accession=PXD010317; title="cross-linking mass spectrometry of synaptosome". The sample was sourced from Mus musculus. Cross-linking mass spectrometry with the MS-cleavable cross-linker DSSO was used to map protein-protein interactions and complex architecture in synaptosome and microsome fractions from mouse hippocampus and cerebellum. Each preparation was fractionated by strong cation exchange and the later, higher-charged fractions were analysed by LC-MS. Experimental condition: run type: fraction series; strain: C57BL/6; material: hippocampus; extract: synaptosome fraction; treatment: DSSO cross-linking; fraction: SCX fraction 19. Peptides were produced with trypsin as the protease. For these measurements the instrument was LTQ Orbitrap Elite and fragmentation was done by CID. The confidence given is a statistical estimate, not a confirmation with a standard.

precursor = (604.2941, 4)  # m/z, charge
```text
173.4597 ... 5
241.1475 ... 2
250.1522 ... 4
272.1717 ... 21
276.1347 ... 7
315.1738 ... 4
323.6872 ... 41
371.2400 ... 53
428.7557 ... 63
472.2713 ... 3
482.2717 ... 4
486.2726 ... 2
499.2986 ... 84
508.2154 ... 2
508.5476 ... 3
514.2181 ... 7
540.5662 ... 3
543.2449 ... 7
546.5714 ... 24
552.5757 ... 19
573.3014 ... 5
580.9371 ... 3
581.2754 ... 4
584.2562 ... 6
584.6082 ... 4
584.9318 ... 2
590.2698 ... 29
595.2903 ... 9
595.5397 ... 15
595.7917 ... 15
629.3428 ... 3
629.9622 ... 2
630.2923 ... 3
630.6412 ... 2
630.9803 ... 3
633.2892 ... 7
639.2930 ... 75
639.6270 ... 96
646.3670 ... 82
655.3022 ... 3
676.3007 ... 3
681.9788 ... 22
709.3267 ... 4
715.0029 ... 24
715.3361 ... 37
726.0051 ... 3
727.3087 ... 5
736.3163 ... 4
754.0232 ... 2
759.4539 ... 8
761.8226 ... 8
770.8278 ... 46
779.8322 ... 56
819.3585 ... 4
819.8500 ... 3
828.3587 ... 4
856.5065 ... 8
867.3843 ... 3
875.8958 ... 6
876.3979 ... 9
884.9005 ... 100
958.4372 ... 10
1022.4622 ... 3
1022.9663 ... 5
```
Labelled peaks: 272.17 y(2) +PR | 371.24 y(3) +V | 499.30 y(4) +Q | 250.15 y(4)++ | 646.37 y(5) +F | 323.69 y(5)++ | 759.45 y(6) +L | 856.51 y(7) +P | 428.76 y(7)++ | 472.27 y(8)++ +S | 736.32 b(13)++ | 779.83 b(14)++ +S | 828.36 b(15)++ +P | 552.58 b(15)+++ | 884.90 b(16)++ +L | 590.27 b(16)+++ | 958.44 b(17)++ +F | 639.29 b(17)+++ | 1022.46 b(18)++ +Q | 681.98 b(18)+++ | 715.00 b(19)+++ +V | 482.27 y(4)-NH3 | 629.34 y(5)-NH3 | 315.17 y(5)-NH3++ | 727.31 b(13)-H2O++ | 770.83 b(14)-H2O++ | 819.36 b(15)-H2O++ | 819.85 b(15)-NH3++ | 875.90 b(16)-H2O++ | 276.13 int FQ | 486.27 int PLFQ | 639.63 b(17)+++ isotope | 715.34 b(19)+++ isotope | 876.40 b(16)-H2O++ isotope | 1022.97 b(18)++ isotope
Suggested sequence: EATHMLGHQEYSSSPLFQVPR, 90%
Mods: none; Molecular formula: C106H160N30O33S; Monoisotopic mass: 2413.1485 Da; Precursor mass error: -0.5 ppm; Share of listed intensity explained: 86%; Bonds covered: 7 of 20; Neutral mass: 2413.147 Da